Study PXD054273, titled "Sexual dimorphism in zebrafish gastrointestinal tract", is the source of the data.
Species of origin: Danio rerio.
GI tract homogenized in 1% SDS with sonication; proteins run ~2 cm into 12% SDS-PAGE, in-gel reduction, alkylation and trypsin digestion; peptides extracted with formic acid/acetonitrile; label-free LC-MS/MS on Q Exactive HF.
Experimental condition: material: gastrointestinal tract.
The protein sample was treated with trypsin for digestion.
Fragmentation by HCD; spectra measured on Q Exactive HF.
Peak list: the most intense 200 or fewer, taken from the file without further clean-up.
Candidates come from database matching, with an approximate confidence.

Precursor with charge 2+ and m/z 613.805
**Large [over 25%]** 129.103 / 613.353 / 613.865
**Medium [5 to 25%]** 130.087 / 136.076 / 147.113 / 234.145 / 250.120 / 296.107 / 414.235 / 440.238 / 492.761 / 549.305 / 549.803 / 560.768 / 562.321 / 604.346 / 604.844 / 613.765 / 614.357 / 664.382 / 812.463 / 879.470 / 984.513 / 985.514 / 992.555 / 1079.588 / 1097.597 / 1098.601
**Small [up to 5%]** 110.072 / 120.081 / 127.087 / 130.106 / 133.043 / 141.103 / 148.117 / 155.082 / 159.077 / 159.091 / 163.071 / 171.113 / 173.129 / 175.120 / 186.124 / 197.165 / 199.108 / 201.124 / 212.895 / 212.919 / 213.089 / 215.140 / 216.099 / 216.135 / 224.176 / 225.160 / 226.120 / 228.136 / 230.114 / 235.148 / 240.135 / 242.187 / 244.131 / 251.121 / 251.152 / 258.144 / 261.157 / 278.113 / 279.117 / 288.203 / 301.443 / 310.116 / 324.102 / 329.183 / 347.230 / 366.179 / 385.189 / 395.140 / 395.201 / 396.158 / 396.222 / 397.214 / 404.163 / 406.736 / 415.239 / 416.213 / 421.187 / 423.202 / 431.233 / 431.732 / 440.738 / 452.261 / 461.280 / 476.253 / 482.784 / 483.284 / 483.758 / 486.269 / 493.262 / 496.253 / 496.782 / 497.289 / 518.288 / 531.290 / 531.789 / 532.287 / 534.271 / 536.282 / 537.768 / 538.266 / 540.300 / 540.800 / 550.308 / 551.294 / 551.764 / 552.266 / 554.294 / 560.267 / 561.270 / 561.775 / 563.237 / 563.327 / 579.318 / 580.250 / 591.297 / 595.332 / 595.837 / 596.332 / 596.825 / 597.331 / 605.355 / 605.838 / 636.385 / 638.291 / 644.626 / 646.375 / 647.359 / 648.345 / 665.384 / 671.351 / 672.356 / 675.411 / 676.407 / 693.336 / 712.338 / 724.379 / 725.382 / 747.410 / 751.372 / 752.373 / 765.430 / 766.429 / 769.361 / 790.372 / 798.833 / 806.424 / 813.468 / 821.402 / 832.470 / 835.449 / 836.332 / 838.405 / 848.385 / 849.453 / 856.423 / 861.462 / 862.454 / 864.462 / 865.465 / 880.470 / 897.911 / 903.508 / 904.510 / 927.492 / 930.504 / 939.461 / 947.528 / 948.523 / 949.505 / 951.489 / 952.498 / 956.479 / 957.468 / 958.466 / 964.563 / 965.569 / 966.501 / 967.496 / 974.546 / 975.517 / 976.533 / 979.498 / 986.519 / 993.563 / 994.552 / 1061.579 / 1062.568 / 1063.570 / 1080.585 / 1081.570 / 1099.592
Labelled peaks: 129.103 y1-18 | 147.113 y1 | 130.087 y1-17 | 136.076 imm Y | 296.107 a2 | 903.508 y7 | 647.359 y5 | 534.271 y4 | 421.187 y3 | 693.336 b5 | 261.157 y2 | 324.102 b2 | 395.140 b3 | 133.043 a1 | 832.470 y6 | 130.106 y1-18 13C | 806.424 b6 | 395.201 b6-17^2 | 404.163 y3-17 | 148.117 y1 13C | 244.131 y2-17 | 904.510 y7 13C | 563.237 b4-17 | 580.250 b4 | 452.261 y7^2
Peptide candidates:
1. C(+57.02)YAK(+57.02)IIC(+57.02)NK [favoured]